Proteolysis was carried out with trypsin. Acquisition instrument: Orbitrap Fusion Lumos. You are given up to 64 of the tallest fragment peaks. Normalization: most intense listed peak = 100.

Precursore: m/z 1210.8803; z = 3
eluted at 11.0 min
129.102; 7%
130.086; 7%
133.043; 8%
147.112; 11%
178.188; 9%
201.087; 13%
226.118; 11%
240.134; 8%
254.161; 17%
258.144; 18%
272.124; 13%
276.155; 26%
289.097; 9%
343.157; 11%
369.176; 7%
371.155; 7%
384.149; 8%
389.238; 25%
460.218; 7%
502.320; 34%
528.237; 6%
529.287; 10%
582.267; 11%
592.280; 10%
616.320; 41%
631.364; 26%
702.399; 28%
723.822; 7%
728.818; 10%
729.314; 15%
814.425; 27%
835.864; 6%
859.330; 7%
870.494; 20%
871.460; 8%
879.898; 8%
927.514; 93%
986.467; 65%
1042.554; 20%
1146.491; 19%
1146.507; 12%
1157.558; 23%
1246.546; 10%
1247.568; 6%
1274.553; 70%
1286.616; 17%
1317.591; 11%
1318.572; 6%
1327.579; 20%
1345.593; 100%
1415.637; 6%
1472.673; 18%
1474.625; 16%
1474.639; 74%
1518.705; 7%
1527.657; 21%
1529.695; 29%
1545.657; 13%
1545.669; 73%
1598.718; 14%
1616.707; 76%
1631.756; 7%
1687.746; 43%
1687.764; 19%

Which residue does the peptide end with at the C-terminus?
Lysine (K)

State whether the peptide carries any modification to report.
Yes. On the peptide: carbamidomethylation on C10.

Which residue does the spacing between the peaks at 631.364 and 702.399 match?
Taking the difference yields 71.035, in agreement with alanine (A), residue mass 71.037.

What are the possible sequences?
RPQFSPTGDC(+57.02)QAEAAAAANGTGGEEDDGPAAELLEK [0.99]

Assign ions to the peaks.
129.102 [y1-H2O], 130.086 [y1-NH3], 133.043 [imm C(cam)], 147.112 [y1], 201.087 [internal-AE], 226.118 [internal-PQ], 240.134 [internal-PAA], 254.161 [b2], 258.144 [y2-H2O], 272.124 [internal-AEA], 276.155 [y2], 289.097 [internal-C(+57.02)Q], 369.176 [internal-PAAE], 371.155 [internal-PTGD], 389.238 [y3], 460.218 [internal-PQFS], 502.320 [y4], 529.287 [b4], 616.320 [b5], 631.364 [y5], 702.399 [y6], 728.818 [b13-H2O++], 729.314 [b13-NH3++], 814.425 [b7], 835.864 [b16-NH3++], 870.494 [y8], 879.898 [b17++], 927.514 [y9], 986.467 [b9], 1146.507 [b10], 1157.558 [y11], 1274.553 [b11], 1286.616 [y12], 1317.591 [a12], 1327.579 [b12-H2O], 1345.593 [b12], 1415.637 [y13], 1472.673 [y14], 1474.639 [b13], 1527.657 [b14-H2O], 1529.695 [y15], 1545.669 [b14], 1598.718 [b15-H2O], 1616.707 [b15], 1687.746 [b16], 1687.764 [y17]

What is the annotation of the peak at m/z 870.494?
At m/z 870.494 the ion is y8, which denotes the last 8 residues (PAAELLEK), charge 1+.

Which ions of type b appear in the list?
b2, b4, b5, b7, b9, b10, b11, b12, b13, b14, b15, b16 and b17.